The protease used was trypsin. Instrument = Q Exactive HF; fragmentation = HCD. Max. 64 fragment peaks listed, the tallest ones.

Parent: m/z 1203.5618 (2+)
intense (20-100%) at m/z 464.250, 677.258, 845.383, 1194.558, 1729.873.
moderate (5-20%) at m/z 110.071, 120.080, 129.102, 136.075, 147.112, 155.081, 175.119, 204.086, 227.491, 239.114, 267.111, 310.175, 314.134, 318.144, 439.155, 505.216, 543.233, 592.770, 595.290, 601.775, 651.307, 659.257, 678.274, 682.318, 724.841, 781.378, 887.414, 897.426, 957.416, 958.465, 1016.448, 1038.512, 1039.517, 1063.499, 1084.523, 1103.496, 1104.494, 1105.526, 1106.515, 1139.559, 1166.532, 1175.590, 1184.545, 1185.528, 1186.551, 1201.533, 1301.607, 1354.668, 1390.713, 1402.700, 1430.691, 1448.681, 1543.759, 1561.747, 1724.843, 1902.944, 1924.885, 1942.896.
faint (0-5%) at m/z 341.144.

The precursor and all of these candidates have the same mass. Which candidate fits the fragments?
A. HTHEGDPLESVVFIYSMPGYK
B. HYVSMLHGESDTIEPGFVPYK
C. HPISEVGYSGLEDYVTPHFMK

The peptide is HTHEGDPLESVVFIYSMPGYK (A). Compare the matched b and y ions: 25 for A, 2 for B and 1 for C.

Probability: 90%
What each peak is: 110.071 -> imm H | 120.080 -> imm F | 129.102 -> y1-H2O | 136.075 -> imm Y | 147.112 -> y1 | 155.081 -> int PG | 239.114 -> b2 | 310.175 -> y2 | 318.144 -> int PGY | 439.155 -> int HEGD | 464.250 -> y4 | 505.216 -> b4 | 543.233 -> b10-H2O 2+ | 592.770 -> b11-H2O 2+ | 595.290 -> y5 | 601.775 -> b11 2+ | 651.307 -> b12 2+ | 659.257 -> b6-H2O | 677.258 -> b6 | 682.318 -> y6 | 724.841 -> b13 2+ | 781.378 -> b14 2+ | 845.383 -> y7 | 887.414 -> b8 | 897.426 -> b16-H2O 2+ | 958.465 -> y8 | 1016.448 -> b9 | 1084.523 -> y19 2+ | 1105.526 -> y9 | 1184.545 -> b11-H2O | 1194.558 -> precursor-H2O 2+ | 1301.607 -> b12 | 1390.713 -> y12 | 1430.691 -> b13-H2O | 1448.681 -> b13 | 1543.759 -> b14-H2O | 1561.747 -> b14 | 1724.843 -> b15 | 1729.873 -> y15 | 1924.885 -> b17-H2O | 1942.896 -> b17